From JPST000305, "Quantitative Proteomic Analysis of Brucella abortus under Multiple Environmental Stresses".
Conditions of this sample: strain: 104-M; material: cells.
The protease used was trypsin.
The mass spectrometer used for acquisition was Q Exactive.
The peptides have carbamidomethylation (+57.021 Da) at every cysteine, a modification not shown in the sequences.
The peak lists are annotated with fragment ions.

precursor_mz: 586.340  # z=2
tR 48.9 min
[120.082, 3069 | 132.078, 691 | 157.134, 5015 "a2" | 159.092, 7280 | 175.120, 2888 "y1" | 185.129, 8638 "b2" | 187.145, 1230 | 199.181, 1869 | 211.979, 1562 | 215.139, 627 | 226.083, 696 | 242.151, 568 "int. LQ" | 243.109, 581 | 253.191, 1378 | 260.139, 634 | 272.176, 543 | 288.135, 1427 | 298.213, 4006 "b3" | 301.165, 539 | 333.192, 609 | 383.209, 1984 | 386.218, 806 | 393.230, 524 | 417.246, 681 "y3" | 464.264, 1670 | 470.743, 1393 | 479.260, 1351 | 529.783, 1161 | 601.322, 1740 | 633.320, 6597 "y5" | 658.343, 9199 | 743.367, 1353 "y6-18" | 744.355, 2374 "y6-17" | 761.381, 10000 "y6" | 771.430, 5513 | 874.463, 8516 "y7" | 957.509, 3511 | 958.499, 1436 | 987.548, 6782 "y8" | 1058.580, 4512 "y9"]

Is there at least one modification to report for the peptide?
No, none to report.

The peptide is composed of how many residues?
The peptide has 10 residues.

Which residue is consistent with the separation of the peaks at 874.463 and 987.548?
The residue mass of leucine or isoleucine (L/I) is 113.084, which matches the gap of 113.085.

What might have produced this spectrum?
IALLQSEIER [99%]
Looks chimeric with: ITWLGHAAFR/2 at m/z 586.32, with b2 215.139, y4 464.264, y5 601.322, y6 658.343, y7 771.430, y8 957.509